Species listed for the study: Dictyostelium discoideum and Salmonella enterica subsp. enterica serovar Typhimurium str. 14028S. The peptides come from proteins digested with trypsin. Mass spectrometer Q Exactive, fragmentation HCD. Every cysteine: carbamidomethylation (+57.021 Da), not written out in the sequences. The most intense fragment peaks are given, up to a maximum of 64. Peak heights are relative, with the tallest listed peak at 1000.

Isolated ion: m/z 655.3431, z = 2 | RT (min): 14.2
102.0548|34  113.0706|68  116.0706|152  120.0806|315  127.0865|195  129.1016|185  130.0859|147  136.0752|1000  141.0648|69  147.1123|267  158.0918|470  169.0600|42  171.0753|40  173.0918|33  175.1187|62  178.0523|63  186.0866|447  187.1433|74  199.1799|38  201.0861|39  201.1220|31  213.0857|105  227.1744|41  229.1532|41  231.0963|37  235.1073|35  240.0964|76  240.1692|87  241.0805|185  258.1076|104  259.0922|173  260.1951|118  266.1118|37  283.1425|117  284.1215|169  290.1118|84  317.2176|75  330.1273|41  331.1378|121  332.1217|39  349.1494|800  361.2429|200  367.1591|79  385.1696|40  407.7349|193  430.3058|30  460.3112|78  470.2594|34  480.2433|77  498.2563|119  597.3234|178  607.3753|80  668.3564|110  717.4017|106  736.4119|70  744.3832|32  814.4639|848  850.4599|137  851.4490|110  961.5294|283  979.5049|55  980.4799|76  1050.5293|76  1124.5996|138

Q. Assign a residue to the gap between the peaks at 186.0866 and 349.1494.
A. The two peaks differ by 163.0628; this matches tyrosine (Y), residue mass 163.0633.

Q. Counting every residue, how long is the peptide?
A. The peptide is 12 residues long.

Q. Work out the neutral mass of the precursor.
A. That works out to 1308.672 Da: (m/z − 1.00728) × 2.

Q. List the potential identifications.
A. NAYFPGETLVAK, 99%

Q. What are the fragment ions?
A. y1+ +K (147.1123), y3+ +VA (317.2176), y4+ +L (430.3058), y8+ (814.4639), y8++ (407.7349), y9+ +F (961.5294), y10+ +Y (1124.5996), b2+ +NA (186.0866), b3+ +Y (349.1494), y1-H2O+ (129.1016), y1-NH3+ (130.0859), y2-NH3+ (201.1220), b2-NH3+ (169.0600), b3-H2O+ (331.1378), b3-NH3+ (332.1217), a2+ (158.0918), int. ET-H2O (213.0857), int. ET (231.0963), int. AY (235.1073), int. PGE-H2O (266.1118), int. PGE (284.1215), int. PGET (385.1696), int. PGETL (498.2563), int. PGETLV (597.3234), imm. E (102.0548), imm. F (120.0806), imm. Y (136.0752)

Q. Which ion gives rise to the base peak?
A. The peak at m/z 136.0752 comes from imm. Y, that is, the immonium ion of tyrosine.

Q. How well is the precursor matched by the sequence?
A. From the calculated m/z, 655.3430, an error of +0.2 ppm follows.

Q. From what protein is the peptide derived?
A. Arrestin domain-containing protein A (adcA, Q54CH1, Dictyostelium discoideum), residues 326 to 337.